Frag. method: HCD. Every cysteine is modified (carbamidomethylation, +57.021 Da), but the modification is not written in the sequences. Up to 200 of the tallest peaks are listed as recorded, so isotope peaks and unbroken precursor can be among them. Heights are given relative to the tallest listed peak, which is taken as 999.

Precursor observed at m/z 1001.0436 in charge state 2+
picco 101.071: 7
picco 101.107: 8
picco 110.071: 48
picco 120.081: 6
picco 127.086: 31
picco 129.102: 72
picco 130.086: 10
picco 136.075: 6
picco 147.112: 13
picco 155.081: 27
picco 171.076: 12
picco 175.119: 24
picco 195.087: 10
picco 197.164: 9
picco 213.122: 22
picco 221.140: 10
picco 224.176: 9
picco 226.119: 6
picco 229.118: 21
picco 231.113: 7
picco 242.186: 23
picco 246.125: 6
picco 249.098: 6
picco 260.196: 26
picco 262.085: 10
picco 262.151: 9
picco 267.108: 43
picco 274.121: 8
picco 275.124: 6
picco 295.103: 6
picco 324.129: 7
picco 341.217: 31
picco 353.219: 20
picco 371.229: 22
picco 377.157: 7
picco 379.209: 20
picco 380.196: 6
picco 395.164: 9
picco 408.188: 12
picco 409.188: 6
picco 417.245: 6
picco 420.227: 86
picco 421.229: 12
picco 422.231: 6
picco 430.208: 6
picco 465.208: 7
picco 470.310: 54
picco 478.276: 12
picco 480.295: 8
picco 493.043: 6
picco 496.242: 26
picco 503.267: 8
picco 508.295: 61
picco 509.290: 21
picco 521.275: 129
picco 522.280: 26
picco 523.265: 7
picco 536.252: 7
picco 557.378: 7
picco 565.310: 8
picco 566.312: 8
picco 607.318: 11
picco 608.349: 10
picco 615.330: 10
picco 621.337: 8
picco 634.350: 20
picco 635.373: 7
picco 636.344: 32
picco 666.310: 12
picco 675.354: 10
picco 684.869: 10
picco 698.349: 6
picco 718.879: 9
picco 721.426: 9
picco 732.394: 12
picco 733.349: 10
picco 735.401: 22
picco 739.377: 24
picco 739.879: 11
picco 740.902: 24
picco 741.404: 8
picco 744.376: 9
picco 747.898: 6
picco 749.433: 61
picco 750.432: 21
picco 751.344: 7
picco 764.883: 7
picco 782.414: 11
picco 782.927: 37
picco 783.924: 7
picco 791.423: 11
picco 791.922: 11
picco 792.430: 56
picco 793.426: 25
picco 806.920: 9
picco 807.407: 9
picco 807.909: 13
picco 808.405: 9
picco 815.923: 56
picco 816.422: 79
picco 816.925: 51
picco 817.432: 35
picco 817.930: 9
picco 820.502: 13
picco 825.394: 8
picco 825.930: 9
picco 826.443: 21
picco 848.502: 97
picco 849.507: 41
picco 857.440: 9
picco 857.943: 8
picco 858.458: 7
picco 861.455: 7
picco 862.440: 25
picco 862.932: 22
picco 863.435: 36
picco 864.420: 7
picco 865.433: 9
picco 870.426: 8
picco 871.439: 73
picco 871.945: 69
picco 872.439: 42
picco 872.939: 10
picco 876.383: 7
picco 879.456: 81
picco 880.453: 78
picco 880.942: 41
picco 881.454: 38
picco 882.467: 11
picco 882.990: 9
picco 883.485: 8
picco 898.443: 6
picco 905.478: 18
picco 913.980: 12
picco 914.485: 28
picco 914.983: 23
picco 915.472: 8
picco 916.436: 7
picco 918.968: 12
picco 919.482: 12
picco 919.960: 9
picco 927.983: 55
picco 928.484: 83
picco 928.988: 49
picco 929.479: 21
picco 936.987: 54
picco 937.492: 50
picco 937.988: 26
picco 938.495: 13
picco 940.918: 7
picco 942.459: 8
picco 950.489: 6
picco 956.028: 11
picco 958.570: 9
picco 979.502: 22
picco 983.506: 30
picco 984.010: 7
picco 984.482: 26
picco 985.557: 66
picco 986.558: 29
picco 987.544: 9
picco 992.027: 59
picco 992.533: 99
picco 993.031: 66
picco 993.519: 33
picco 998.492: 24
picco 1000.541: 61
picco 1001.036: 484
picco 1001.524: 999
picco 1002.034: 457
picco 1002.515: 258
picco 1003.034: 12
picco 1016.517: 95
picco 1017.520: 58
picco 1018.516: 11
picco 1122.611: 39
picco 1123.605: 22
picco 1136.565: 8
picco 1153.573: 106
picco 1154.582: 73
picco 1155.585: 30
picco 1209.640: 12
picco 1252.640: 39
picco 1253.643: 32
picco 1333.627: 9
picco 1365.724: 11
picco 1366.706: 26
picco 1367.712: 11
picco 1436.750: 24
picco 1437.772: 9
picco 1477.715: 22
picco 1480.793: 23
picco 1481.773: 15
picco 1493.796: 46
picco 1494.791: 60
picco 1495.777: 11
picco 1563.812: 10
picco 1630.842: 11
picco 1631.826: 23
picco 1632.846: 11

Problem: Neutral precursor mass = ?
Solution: Subtract 1.00728 from the m/z and multiply the result by 2: 2000.073 Da.

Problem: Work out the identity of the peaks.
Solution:
y1: 147.11
y2: 260.20
y3: 420.23
y4: 521.28
y5: 634.35
y6: 735.40
y7: 792.43
y8: 879.46
y9: 1016.52
y10: 1153.57
y11: 1252.64
y12: 1365.72
y13: 1436.75
y13(2+): 718.88
y14: 1493.80
y15: 1630.84
y15(2+): 815.92
y17(2+): 936.99
b2: 242.19
b3: 371.23
b5: 565.31
b6: 636.34
b7: 749.43
b8: 848.50
b9: 985.56
b10: 1122.61
b11: 1209.64
b14: 1480.79
b14(2+): 740.90
b15(2+): 791.42
b16(2+): 871.44
b17(2+): 927.98
y1-H2O: 129.10
y1-NH3: 130.09
y4-H2O: 503.27
y8-H2O: 861.46
y8-NH3: 862.44
y9-H2O: 998.49
y15-H2O(2+): 806.92
y15-NH3(2+): 807.41
y17-NH3(2+): 928.48
b2-H2O: 224.18
b3-H2O: 353.22
b7-NH3: 732.39
b13-H2O(2+): 675.35
b15-H2O: 1563.81
b15-H2O(2+): 782.41
b17-H2O(2+): 918.97
a1: 101.11
a6: 608.35
a8: 820.50
p-H2O(2+): 992.03
p-NH3(2+): 992.53
p(2+): 1001.04
internal HG: 195.09
internal CL-CO: 246.13
internal EH-H2O: 249.10
internal TC: 262.09
internal EH: 267.11
internal CL: 274.12
internal HH: 275.12
internal EHG: 324.13
internal GALV: 341.22
internal HGAL: 379.21
internal EHGA: 395.16
immonium H: 110.07
y3 M+1: 421.23
y3 M+2: 422.23
y4 M+1: 522.28
b14(2+) M+1: 741.40
b7 M+1: 750.43
b15(2+) M+1: 791.92
y7 M+1: 793.43
y15-NH3(2+) M+1: 807.91
y15-NH3(2+) M+2: 808.41
y15(2+) M+1: 816.42
y15(2+) M+2: 816.93
y15(2+) M+3: 817.43
b8 M+1: 849.51
b16(2+) M+1: 871.95
b16(2+) M+2: 872.44
b16(2+) M+3: 872.94
y8 M+1: 880.45
y8 M+2: 881.45
y17-NH3(2+) M+1: 928.99
y17(2+) M+1: 937.49
y17(2+) M+2: 937.99
y17(2+) M+3: 938.50
b9 M+1: 986.56
p-NH3(2+) M+1: 993.03
y9 M+1: 1017.52
y9 M+2: 1018.52
y10 M+1: 1154.58
y10 M+2: 1155.59
y11 M+1: 1253.64
y14 M+1: 1494.79

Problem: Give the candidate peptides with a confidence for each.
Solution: KIEHGALVHHSGTITCLK (high)

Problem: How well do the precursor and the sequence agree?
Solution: The error is +5.0 ppm, given a calculated m/z of 1001.0386.